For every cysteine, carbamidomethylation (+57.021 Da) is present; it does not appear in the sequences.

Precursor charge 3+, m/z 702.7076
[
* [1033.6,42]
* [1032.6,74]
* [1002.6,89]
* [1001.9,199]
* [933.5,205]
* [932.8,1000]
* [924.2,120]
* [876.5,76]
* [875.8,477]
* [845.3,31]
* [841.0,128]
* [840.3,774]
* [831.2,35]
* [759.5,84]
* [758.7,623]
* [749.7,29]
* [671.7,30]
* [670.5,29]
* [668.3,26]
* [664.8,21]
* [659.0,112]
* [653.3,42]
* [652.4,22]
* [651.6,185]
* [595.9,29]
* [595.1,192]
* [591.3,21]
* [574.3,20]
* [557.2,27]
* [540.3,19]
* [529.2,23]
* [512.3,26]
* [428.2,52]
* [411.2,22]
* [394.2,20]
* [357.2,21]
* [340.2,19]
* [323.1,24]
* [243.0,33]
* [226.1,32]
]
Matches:
  NQNAYLTIRPQINEYLR	0.98
Elemental formula: C93H148N28O28 | Calculated mass: 2105.1018 Da | Share of listed intensity explained: 70% | Cleavages seen: 7 of 16 | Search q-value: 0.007 | From protein: P110 membrane protein (p110, Q600G1) | Location: 434-450 | Protein's organism: Mesomycoplasma hyopneumoniae | Observed mass: 2105.101 Da | Order taken from the database: N1-Q2, L6-T7, P10-R17
Assigned peaks:
[
* [1033.6,42] (y8 iso1)
* [1032.6,74] (y8)
* [1002.6,89] (unassigned)
* [1001.9,199] (unassigned)
* [933.5,205] (unassigned)
* [932.8,1000] (y15++)
* [924.2,120] (unassigned)
* [876.5,76] (unassigned)
* [875.8,477] (y14++)
* [845.3,31] (unassigned)
* [841.0,128] (unassigned)
* [840.3,774] (y13++)
* [831.2,35] (unassigned)
* [759.5,84] (unassigned)
* [758.7,623] (y12++)
* [749.7,29] (unassigned)
* [671.7,30] (unassigned)
* [670.5,29] (unassigned)
* [668.3,26] (unassigned)
* [664.8,21] (unassigned)
* [659.0,112] (unassigned)
* [653.3,42] (unassigned)
* [652.4,22] (unassigned)
* [651.6,185] (y10++)
* [595.9,29] (unassigned)
* [595.1,192] (y9++)
* [591.3,21] (b5)
* [574.3,20] (unassigned)
* [557.2,27] (unassigned)
* [540.3,19] (unassigned)
* [529.2,23] (unassigned)
* [512.3,26] (unassigned)
* [428.2,52] (b4)
* [411.2,22] (b4-NH3)
* [394.2,20] (unassigned)
* [357.2,21] (b3)
* [340.2,19] (unassigned)
* [323.1,24] (unassigned)
* [243.0,33] (b2)
* [226.1,32] (unassigned)
]

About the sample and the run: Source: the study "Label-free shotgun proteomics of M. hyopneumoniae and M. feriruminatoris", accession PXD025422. Species in the dataset: Mesomycoplasma hyopneumoniae 232 and Mycoplasma feriruminatoris. The peptides result from digestion with trypsin. Instrument used: LTQ Orbitrap Velos. Fragmentation used: CID. Fragments were measured at unit resolution, so match them within 0.5 m/z.